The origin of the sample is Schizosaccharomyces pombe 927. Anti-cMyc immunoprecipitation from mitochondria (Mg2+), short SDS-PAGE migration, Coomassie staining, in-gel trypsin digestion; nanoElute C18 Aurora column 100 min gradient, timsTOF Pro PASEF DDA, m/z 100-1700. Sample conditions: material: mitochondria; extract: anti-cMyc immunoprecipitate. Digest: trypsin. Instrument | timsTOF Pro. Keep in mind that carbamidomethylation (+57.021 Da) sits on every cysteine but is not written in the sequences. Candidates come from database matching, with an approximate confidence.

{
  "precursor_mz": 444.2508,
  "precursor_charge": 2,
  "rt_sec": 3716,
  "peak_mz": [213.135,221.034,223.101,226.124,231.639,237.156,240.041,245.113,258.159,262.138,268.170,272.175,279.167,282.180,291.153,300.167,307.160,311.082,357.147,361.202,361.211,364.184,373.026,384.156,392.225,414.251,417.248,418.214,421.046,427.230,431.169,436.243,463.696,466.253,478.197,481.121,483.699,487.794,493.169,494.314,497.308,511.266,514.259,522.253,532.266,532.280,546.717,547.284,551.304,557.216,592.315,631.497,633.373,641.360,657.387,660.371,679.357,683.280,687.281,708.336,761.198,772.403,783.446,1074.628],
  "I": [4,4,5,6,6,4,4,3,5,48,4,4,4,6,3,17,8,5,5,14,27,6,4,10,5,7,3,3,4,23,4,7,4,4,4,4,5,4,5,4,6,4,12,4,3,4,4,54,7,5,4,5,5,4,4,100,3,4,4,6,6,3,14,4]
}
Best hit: NILWVDK
Est. probability: 95%
Modified residues: none
Elemental formula: C42H66N10O11
Monoisotopic mass: 886.4913 Da
Matched intensity: 41%
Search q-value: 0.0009
Protein match: Sphingoid long chain base kinase 4 (lcb4, O14159)
Protein positions: 52-58
Order taken from the database: N1-I2, D6-K7
What each peak is: [(245.113, "y(2)-NH3"), (262.138, "y(2)"), (361.211, "y(3)"), (547.284, "y(4)"), (660.371, "y(5)")]